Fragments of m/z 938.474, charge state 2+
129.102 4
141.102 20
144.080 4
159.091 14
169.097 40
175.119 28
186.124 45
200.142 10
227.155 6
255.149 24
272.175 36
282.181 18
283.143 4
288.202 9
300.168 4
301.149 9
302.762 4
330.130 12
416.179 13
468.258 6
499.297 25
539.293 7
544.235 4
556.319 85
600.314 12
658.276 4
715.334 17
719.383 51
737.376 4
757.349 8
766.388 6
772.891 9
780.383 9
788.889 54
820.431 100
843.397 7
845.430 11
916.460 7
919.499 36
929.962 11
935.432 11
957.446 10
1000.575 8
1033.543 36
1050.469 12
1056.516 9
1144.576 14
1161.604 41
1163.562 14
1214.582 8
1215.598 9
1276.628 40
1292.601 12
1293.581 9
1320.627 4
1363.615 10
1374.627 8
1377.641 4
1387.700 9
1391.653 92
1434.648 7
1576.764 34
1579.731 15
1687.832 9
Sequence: WLK[Carbamidomethyl]DDQNVTYGPNIR, probability 90%
Mods: carbamidomethylation on K3
Theoretical neutral mass: 1874.9275 Da
Matched intensity: 70%
Bond coverage: 13 of 14
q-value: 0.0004
Ion assignments:
ion	m/z
y1+ +R	175.119
y2+ +I	288.202
y4+ +PN	499.297
y5+ +G	556.319
y6+ +Y	719.383
y7+ +T	820.431
y8+ +V	919.499
y9+ +N	1033.543
y10+ +Q	1161.604
y11+ +D	1276.628
y12+ +D	1391.653
y13+ +K[Carbamidomethyl]	1576.764
y13++	788.889
y14++ +L	845.430
b2+ +WL	300.168
b4+ +K[Carbamidomethyl]D	600.314
b5+ +D	715.334
b6+ +Q	843.397
b7+ +N	957.446
b8+ +V	1056.516
b10+ +TY	1320.627
b11+ +G	1377.641
y5-NH3+	539.293
y10-NH3+	1144.576
y12-NH3+	1374.627
y13-NH3++	780.383
b3-NH3+	468.258
a2+	272.175
precursor-NH3++	929.962
int K[Carbamidomethyl]D	301.149
int K[Carbamidomethyl]DD	416.179
int K[Carbamidomethyl]DDQ	544.235
Imm-W	159.091

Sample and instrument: The sample originates from Drosophila melanogaster. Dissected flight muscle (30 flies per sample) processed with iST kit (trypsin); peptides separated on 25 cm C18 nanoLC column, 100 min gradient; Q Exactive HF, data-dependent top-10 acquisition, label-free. Recorded for this sample: material: flight muscle. Enzyme: trypsin. Instrument: Q Exactive HF (fragmentation by HCD).